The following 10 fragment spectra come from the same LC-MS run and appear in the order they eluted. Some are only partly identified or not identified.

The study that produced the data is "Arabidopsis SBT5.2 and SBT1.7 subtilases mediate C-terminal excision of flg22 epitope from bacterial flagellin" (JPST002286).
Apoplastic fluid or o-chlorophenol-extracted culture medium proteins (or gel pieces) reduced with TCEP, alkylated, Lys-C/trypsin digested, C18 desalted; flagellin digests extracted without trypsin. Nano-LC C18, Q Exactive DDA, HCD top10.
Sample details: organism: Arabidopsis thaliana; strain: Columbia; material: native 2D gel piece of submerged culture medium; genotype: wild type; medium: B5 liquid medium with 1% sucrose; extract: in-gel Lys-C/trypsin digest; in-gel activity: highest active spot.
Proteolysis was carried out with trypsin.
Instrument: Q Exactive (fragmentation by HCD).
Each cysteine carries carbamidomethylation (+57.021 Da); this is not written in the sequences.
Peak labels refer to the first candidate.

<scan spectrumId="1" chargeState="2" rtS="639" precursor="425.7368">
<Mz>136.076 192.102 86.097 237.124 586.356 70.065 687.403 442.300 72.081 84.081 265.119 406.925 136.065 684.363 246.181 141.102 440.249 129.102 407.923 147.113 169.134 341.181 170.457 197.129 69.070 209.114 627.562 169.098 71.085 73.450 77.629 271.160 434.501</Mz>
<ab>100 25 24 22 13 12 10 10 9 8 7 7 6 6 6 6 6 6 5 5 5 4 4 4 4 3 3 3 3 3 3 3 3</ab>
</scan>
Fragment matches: 147.113: y1 +K, 246.181: y2 +V, 442.300: y4 +PV, 586.356: y6 +GS, 687.403: y7 +T, 265.119: b2 +YT, 129.102: y1-18, 237.124: a2, 169.134: internal PV-28, 197.129: internal PV, 341.181: internal GSPV, 70.065: immonium P, 72.081: immonium V, 84.081: immonium K-17, 136.076: immonium Y
Best candidate: YTGSPVVK
Confidence: very strong, 99%
Elemental formula: C39H63N9O12 | Calculated mass: 849.4596 Da | Observed mass: 849.459 Da | Order taken from the database: G3-S4, P5-V6

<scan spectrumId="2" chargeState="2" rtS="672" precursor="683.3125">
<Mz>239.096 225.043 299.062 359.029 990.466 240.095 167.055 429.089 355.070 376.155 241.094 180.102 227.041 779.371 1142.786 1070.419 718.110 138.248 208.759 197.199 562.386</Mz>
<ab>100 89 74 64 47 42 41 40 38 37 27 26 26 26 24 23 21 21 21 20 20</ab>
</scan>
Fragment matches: 779.371: y8, 990.466: y10 +PN, 376.155: b3 +IM[Oxidation]D
Best candidate: IM[Oxidation]DPNSGSVAACK
Confidence: weak, 60%
Alternative assignments: anything else (weak, 40%)
Observed mass: 1364.610 Da

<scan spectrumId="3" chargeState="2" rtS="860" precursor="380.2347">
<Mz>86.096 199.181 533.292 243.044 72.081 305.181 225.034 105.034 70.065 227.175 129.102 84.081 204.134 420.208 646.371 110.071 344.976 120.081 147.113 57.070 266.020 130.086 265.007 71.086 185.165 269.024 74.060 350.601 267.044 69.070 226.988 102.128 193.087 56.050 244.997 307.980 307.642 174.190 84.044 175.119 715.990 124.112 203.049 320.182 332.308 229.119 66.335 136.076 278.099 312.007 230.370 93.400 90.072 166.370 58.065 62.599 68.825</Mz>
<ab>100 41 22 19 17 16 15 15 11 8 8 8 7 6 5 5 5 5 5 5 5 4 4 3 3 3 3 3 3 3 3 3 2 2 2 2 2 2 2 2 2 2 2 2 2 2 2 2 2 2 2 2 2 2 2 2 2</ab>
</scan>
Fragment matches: 147.113: y1 +K, 204.134: y2 +G, 305.181: y3 +T, 420.208: y4 +D, 533.292: y5 +L, 646.371: y6 +I, 227.175: b2 +II, 129.102: y1-18, 130.086: y1-17, 199.181: a2, 229.119: internal LD, 74.060: immonium T, 84.081: immonium K-17, 86.096: immonium L/I
Best candidate: IILDTGK
Confidence: very strong, 98%
Elemental formula: C34H62N8O11 | Calculated mass: 758.4538 Da | Observed mass: 758.455 Da | Order taken from the database: none

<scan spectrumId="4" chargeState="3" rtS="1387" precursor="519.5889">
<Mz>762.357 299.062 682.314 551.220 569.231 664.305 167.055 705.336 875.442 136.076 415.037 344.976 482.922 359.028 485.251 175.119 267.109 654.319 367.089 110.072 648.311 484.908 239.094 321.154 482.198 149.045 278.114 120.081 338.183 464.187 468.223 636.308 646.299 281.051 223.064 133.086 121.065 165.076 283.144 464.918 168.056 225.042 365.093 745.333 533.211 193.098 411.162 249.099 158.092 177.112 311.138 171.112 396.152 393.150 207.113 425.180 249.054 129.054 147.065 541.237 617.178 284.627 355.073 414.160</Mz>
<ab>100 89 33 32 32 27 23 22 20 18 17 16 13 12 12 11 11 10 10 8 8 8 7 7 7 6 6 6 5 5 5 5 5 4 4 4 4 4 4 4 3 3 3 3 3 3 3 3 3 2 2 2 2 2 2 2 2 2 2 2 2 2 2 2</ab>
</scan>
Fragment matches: 175.119: y1 +R, 338.183: y2 +Y, 485.251: y3 +F, 648.311: y4 +Y, 705.336: y5 +G, 762.357: y6 +G, 875.442: y7 +I, 267.109: b2 +HE, 411.162: b4 +GS, 482.198: b5 +A, 569.231: b6 +S, 682.314: b7 +I, 158.092: y1-17, 321.154: y2-17, 468.223: y3-17, 745.333: y6-17, 249.099: b2-18, 393.150: b4-18, 464.187: b5-18, 551.220: b6-18, 664.305: b7-18, 541.237: a6, 654.319: a7, 171.112: internal IG, 278.114: internal GGY, 283.144: internal YF-28, 311.138: internal YF, 425.180: internal GGYF, 110.072: immonium H, 120.081: immonium F, 136.076: immonium Y
Best candidate: HEGSASIIGGYFYR
Confidence: very strong, 99%
Elemental formula: C71H101N19O21 | Calculated mass: 1555.7419 Da | Observed mass: 1555.745 Da | Order taken from the database: H1-E2, G3-S4

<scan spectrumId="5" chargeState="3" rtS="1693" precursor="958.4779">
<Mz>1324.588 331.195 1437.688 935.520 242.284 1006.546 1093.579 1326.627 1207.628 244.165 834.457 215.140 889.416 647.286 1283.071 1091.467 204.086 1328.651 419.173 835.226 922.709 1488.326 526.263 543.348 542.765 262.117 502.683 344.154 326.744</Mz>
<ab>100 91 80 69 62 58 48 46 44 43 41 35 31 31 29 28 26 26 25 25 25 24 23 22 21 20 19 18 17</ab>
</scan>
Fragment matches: 244.165: y2 +PK, 331.195: y3 +S, 543.348: y5 +LV, 834.457: y8 +GSF, 935.520: y9 +T, 1006.546: y10 +A, 1093.579: y11 +S, 1207.628: y12 +N, 889.416: b7, 1324.588: b11, 1437.688: b12 +I, 419.173: b3-18, 215.140: internal LT, 344.154: internal TGAN
Best candidate: YSWLTTHNSYAITGANSATGSFLVSPK
Confidence: strong, 90%
Elemental formula: C130H193N33O41 | Calculated mass: 2872.4032 Da | Observed mass: 2872.412 Da | Order taken from the database: Y1-H7, N8-A11, T13-A15, G20-F22, L23-V24, P26-K27

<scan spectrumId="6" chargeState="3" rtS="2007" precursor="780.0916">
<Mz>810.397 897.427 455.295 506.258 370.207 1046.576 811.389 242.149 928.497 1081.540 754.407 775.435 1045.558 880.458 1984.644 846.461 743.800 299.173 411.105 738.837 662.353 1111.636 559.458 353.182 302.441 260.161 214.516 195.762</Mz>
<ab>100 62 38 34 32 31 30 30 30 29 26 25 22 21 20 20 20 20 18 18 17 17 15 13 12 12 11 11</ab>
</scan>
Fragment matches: 810.397: y8, 897.427: y9 +S, 1081.540: y11 +AL, 928.497: y19^2, 370.207: b4, 1045.558: b11, 353.182: b4-17, 506.258: internal PPPVD
Best candidate: ALQGLPPPVDGVLALSPGSSSFTK
Confidence: strong, 90%
Elemental formula: C106H172N26O33 | Calculated mass: 2337.2580 Da | Observed mass: 2337.253 Da | Order taken from the database: A1-G4, P6-G11, V12-L13, A14-L15, P17-K24

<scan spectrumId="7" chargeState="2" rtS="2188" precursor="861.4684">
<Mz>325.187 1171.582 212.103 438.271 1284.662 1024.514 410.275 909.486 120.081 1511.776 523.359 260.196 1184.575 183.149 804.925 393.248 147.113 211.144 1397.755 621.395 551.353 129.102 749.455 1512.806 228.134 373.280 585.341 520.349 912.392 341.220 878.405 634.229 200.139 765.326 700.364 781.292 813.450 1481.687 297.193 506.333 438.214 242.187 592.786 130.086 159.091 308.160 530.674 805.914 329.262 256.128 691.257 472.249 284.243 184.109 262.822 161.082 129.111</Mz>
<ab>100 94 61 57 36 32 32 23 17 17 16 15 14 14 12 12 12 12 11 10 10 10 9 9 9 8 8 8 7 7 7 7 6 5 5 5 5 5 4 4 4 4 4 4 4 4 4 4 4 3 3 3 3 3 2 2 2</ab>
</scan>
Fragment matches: 147.113: y1 +K, 260.196: y2 +L, 373.280: y3 +L, 520.349: y4 +F, 621.395: y5 +T, 749.455: y7 +GA, 909.486: y8 +C, 1024.514: y9 +D, 1171.582: y10 +F, 1284.662: y11 +I, 1397.755: y12 +L, 804.925: y14^2 +PN, 211.144: b2 +IP, 325.187: b3 +N, 438.271: b4 +L, 551.353: b5 +I, 813.450: b7 +FD, 129.102: y1-18, 130.086: y1-17, 242.187: y2-18, 308.160: b3-17, 1184.575: b11-18, 183.149: a2, 297.193: a3, 410.275: a4, 523.359: a5, 184.109: internal PN-28, 200.139: internal NL-28, 212.103: internal PN, 228.134: internal NL, 341.220: internal NLI, 585.341: internal PNLIF, 700.364: internal PNLIFD, 120.081: immonium F
Best candidate: IPNLIFDCGATFLLK
Confidence: very strong, 99%
Elemental formula: C81H128N18O21S | Calculated mass: 1720.9222 Da | Observed mass: 1720.922 Da | Order taken from the database: G9-A10

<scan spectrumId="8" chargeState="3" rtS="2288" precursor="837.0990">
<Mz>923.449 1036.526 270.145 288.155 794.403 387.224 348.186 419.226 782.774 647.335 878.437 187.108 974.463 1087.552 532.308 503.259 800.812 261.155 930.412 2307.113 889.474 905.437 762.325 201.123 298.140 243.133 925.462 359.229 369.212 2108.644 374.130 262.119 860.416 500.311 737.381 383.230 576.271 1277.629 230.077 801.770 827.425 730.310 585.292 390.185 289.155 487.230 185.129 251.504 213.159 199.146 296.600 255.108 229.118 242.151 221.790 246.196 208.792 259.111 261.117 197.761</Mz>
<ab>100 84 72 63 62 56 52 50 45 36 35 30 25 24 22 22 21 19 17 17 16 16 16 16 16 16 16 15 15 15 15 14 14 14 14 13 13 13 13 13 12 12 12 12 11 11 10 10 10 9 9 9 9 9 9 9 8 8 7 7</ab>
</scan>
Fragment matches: 261.155: y2 +NK, 348.186: y3 +S, 419.226: y4 +A, 532.308: y5 +L, 647.335: y6 +D, 794.403: y7 +F, 923.449: y8 +E, 1036.526: y9 +I, 288.155: b3 +TSV, 387.224: b4 +V, 500.311: b5 +I, 889.474: b9, 905.437: y8-18, 270.145: b3-18, 369.212: b4-18, 359.229: a4, 185.129: internal LA, 187.108: internal SV, 199.146: internal VV, 201.123: internal DL-28, 213.159: internal VI, 229.118: internal DL, 230.077: internal DN, 242.151: internal QL, 243.133: internal LE, 262.119: internal GGF
Best candidate: TSVVIGGFQLEDNLIEFDLASNK
Confidence: very strong, 99%
Elemental formula: C112H177N27O38 | Calculated mass: 2508.2748 Da | Observed mass: 2508.275 Da | Order taken from the database: T1-V3, G6-Q9, L10-L14, N22-K23

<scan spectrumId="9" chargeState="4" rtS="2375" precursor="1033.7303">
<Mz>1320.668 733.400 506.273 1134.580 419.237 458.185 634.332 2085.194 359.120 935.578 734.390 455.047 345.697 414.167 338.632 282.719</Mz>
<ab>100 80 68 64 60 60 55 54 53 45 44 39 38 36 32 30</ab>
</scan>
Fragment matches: 419.237: y3 +PFR, 506.273: y4 +S, 634.332: y5 +Q, 733.400: y6 +V, 1134.580: y10, 1320.668: y12 +GE, 359.120: b4, 458.185: b5 +V
Best candidate: DGADVIDCSLQM[Oxidation]SSDGIPFCLSSINLGESTNVVQSPFR
Confidence: weak, 60%
Alternative assignments: anything else (weak, 40%)
Observed mass: 4130.892 Da

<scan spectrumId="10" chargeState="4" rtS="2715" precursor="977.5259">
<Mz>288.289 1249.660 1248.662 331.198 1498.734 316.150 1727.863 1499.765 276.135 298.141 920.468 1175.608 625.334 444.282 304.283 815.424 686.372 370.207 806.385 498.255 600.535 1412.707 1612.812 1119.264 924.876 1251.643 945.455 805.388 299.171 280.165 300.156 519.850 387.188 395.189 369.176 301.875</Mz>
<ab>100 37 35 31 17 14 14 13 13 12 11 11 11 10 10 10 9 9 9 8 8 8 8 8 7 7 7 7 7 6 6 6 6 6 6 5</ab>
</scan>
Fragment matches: 331.198: y3 +PSK, 444.282: y4 +L, 1248.662: y11, 920.468: y16^2, 316.150: b3 +VSE, 686.372: b7, 1175.608: b11, 298.141: b3-18, 815.424: b8-18, 299.171: internal LAN, 300.156: internal EVA, 370.207: internal LANA, 387.188: internal SEVA, 1249.660: y11 13C
Best candidate: VSEVASLFQVDPISILLANAIDISYPDVENHILPSK
Confidence: weak, 60%
Alternative assignments: anything else (weak, 40%)
Observed mass: 3906.074 Da